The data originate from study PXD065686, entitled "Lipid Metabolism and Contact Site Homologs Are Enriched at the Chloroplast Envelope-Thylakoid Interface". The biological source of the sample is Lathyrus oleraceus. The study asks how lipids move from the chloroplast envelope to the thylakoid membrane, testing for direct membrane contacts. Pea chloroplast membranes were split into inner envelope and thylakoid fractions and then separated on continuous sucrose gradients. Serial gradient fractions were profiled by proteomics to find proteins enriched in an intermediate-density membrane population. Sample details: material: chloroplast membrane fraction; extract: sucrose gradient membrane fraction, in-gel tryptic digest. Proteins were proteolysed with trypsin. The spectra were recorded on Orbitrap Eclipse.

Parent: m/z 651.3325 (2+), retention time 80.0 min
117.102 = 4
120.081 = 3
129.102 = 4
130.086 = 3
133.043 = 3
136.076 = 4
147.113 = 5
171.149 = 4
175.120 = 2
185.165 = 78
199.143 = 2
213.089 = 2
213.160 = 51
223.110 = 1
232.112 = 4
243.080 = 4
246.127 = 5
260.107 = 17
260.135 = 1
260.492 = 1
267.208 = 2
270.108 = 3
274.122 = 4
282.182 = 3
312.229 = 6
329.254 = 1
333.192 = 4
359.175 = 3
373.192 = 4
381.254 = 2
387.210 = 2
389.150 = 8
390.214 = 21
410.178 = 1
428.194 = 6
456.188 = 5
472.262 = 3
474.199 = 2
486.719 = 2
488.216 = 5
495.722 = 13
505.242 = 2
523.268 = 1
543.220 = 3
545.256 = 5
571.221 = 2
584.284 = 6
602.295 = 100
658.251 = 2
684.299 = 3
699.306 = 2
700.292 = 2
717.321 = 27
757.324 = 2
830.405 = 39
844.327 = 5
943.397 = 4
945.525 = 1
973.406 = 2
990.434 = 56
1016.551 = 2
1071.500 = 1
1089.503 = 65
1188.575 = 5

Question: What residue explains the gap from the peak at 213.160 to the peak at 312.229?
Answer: Peak-to-peak difference 99.069; matches valine (V), residue mass 99.068.

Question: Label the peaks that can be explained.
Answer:
* 147.113 = y1
* 333.192 = y2
* 390.214 = y3
* 505.242 = y4
* 602.295 = y5
* 717.321 = y6
* 830.405 = y7
* 990.434 = y8
* 495.722 = y8^2
* 1089.503 = y9
* 545.256 = y9^2
* 1188.575 = y10
* 213.160 = b2
* 312.229 = b3
* 472.262 = b4
* 129.102 = y1-H2O
* 130.086 = y1-NH3
* 488.216 = y4-NH3
* 584.284 = y5-H2O
* 699.306 = y6-H2O
* 700.292 = y6-NH3
* 973.406 = y8-NH3
* 486.719 = y8-H2O^2
* 1071.500 = y9-H2O
* 185.165 = a2
* 171.149 = int VV-CO
* 199.143 = int VV
* 213.089 = int DP
* 232.112 = int VC(+57.02)-CO
* 246.127 = int C(+57.02)L-CO
* 260.107 = int VC(+57.02)
* 270.108 = int PDG
* 274.122 = int C(+57.02)L
* 359.175 = int VVC(+57.02)
* 373.192 = int VC(+57.02)L
* 389.150 = int C(+57.02)LD
* 456.188 = int PDGW
* 133.043 = immonium C(cam)

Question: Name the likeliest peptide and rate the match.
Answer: IVVC(+57.02)LDPDGWK
Certainty: high, 99%

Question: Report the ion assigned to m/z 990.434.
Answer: The m/z 990.434 peak is y8, meaning the last 8 residues (CLDPDGWK), charge 1+.

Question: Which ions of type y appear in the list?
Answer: y1, y2, y3, y4, y5, y6, y7, y8, y9 and y10.

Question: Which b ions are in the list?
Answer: b2, b3 and b4.